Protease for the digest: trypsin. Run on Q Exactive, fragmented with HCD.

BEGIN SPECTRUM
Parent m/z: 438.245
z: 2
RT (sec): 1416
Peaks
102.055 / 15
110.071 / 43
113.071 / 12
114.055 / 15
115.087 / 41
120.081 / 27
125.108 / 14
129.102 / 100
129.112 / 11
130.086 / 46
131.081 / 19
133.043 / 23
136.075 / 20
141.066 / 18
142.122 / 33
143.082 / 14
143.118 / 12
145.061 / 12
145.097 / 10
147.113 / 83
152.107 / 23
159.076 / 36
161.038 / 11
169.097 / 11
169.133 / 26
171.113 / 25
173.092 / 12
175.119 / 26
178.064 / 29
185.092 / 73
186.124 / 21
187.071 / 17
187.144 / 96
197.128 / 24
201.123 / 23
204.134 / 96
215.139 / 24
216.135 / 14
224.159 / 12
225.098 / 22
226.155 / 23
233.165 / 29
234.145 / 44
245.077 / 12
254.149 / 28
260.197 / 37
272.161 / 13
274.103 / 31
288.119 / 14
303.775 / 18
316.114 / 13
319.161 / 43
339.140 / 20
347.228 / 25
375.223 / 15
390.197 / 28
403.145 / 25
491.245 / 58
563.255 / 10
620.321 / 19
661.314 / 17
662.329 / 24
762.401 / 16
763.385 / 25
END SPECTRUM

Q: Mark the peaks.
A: 147.113 y1 +K, 204.134 y2 +G, 319.161 y3 +D, 390.197 y4 +A, 491.245 y5 +T, 762.401 y8 +GTI, 171.113 b2 +LG, 272.161 b3 +T, 129.102 y1-H2O, 130.086 y1-NH3, 186.124 y2-H2O, 254.149 b3-H2O, 143.118 a2, 288.119 int TAD

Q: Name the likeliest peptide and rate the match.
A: LGTITADGK
Reliability: 99%
Other contenders: none